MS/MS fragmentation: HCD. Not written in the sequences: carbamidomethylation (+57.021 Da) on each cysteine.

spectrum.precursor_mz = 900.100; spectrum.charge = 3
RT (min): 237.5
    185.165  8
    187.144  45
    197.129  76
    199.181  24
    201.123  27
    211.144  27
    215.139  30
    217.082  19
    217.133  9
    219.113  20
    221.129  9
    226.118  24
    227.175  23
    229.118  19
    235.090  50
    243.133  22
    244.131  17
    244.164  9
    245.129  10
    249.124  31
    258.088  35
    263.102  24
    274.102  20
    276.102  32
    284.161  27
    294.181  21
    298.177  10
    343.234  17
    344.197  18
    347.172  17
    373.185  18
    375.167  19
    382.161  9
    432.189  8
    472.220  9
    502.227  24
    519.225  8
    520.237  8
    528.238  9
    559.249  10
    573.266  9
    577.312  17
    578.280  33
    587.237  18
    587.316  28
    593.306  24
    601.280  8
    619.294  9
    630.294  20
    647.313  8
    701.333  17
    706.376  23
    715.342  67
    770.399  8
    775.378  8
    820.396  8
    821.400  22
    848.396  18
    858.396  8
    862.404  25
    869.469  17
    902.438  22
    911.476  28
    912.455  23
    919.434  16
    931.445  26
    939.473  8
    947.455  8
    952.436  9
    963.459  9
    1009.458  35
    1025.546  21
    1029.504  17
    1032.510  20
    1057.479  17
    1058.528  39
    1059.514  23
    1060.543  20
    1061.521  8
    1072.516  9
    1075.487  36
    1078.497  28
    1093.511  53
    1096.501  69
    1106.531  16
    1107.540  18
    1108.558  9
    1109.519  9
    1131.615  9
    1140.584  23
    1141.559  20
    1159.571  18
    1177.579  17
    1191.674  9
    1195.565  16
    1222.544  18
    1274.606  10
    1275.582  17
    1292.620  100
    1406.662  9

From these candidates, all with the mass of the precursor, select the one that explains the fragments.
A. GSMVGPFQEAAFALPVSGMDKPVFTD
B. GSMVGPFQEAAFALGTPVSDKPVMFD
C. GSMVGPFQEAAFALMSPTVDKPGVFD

Option A. b and y ion matches: 17 for A, 7 for B and 7 for C.

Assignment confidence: 99%
Peak annotations:
235.090	y2+
382.161	y3+
578.280	y5+
706.376	y6+
821.400	y7+
952.436	y8+
1009.458	y9+
1096.501	y10+
1195.565	y11+
1292.620	y12+
276.102	b3+
375.167	b4+
432.189	b5+
1075.487	b11+
1222.544	b12+
1406.662	b14+
1109.519	b22++
217.082	y2-H2O+
1078.497	y10-H2O+
1177.579	y11-H2O+
1274.606	y12-H2O+
258.088	b3-H2O+
1057.479	b11-H2O+
1275.582	b13-H2O+
347.172	a4+
284.161	int(PVS)
344.197	int(PVF)
373.185	int(PFQ)
472.220	int(MDKP)
502.227	int(PFQE)
573.266	int(PFQEA)